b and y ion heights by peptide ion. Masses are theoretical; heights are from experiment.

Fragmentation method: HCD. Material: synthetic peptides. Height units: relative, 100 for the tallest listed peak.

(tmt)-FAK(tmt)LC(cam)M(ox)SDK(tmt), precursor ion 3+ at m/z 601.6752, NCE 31
376.276: 100 y1; 377.239: 30 b1; 403.270: 30 b3++; 448.276: 10 b2;
459.812: 40 b4++; 491.303: 20 y2; 539.828: 50 b5++; 578.335: 30 y3;
613.346: 10 b6++; 678.375: 10 y7++; 713.894: 30 y8++; 714.375: 60 b8++;
725.370: 10 y4

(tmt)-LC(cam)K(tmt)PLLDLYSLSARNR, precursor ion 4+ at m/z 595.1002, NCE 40
175.119: 22 y1; 258.654: 2 y4++; 289.162: 4 y2; 302.170: 2 y5++;
343.254: 11 b1; 358.712: 3 y6++; 402.228: 5 y7++; 430.775: 29 b3++;
479.301: 1 b4++; 483.759: 4 y8++; 503.285: 7 b2; 516.300: 3 y4;
535.843: 20 b5++; 540.301: 30 y9++; 592.385: 8 b6++; 597.815: 2 y10++;
603.332: 6 y5; 649.899: 100 b7++; 654.357: 4 y11++; 679.049: 4 y15+++;
706.441: 21 b8++; 710.899: 2 y12++; 716.416: 5 y6; 735.094: 8 b15+++;
759.425: 12 y13++; 787.973: 6 b9++; 803.448: 9 y7; 831.489: 4 b10++;
966.512: 4 y8; 1018.070: 1 y15++; 1079.596: 4 y9; 1194.623: 2 y10

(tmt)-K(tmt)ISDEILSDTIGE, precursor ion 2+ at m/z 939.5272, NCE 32
148.060: 3 y1; 205.082: 7 y2; 318.166: 6 y3; 419.214: 2 y4;
572.853: 53 b6++; 587.428: 6 b1; 629.395: 57 b7++; 672.911: 20 b8++;
700.512: 3 b2; 730.424: 100 b9++; 780.948: 52 b10++; 787.544: 1 b3;
837.490: 6 b11++; 866.001: 7 b12++; 902.571: 6 b4; 1031.614: 7 b5;
1144.698: 8 b6; 1257.782: 6 b7; 1344.814: 2 b8; 1459.841: 2 b9

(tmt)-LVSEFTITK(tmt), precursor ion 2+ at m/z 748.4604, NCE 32
343.254: 100 b1; 376.276: 42 y1; 442.323: 76 b2; 477.323: 60 y2;
529.355: 23 b3; 590.407: 26 y3; 658.397: 47 b4; 691.455: 36 y4;
805.466: 27 b5; 838.524: 37 y5; 906.513: 26 b6; 967.566: 14 y6;
1019.597: 17 b7; 1054.598: 54 y7; 1120.645: 11 b8; 1153.667: 40 y8

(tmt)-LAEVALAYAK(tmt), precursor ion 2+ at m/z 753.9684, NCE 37
343.254: 57 b1; 376.276: 54 y1; 414.291: 41 b2; 447.313: 45 y2;
543.334: 100 b3; 610.376: 51 y3; 642.402: 63 b4; 681.413: 53 y4;
713.440: 85 b5; 794.497: 35 y5; 826.524: 53 b6; 865.534: 47 y6;
897.561: 54 b7; 964.603: 23 y7; 1060.624: 18 b8; 1093.646: 14 y8;
1131.661: 10 b9; 1164.683: 28 y9

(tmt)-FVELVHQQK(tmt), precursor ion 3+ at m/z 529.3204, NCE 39
376.276: 29 y1; 377.239: 23 b1; 385.230: 7 y4++; 476.307: 26 b2;
477.784: 2 b6++; 504.334: 29 y2; 541.813: 1 b7++; 605.350: 100 b3;
632.393: 23 y3; 718.434: 60 b4; 769.452: 8 y4; 817.502: 23 b5;
868.520: 1 y5

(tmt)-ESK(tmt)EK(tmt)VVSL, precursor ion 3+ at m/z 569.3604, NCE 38
132.102: 18 y1; 219.134: 59 y2; 318.202: 5 y3; 359.213: 100 b1;
402.255: 27 b3++; 446.245: 18 b2; 466.776: 86 b4++; 630.918: 27 y7++;
645.405: 23 b5++; 674.434: 95 y8++; 694.939: 32 b6++; 744.474: 18 b7++;
787.990: 5 b8++; 903.571: 14 y6

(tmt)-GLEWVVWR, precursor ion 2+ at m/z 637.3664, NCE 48
175.119: 64 y1; 287.192: 24 b1; 361.198: 13 y2; 400.276: 25 b2;
460.267: 6 y3; 529.318: 100 b3; 559.335: 4 y4; 715.398: 52 b4;
745.414: 11 y5; 814.466: 14 b5

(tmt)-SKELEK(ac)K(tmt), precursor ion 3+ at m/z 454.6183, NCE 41
223.152: 1 b2++; 273.694: 7 y2++; 287.674: 1 b3++; 376.276: 100 y1;
445.297: 64 b2; 546.381: 40 y2; 574.340: 67 b3; 675.424: 23 y3;
687.424: 5 b4; 788.508: 3 y4; 816.466: 2 b5

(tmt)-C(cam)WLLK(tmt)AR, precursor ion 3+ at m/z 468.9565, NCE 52
175.119: 68 y1; 246.156: 13 y2; 358.753: 2 y4++; 390.201: 100 b1;
415.295: 1 y5++; 576.280: 29 b2; 603.414: 1 y3; 689.364: 10 b3;
716.498: 2 y4; 802.448: 2 b4; 829.582: 1 y5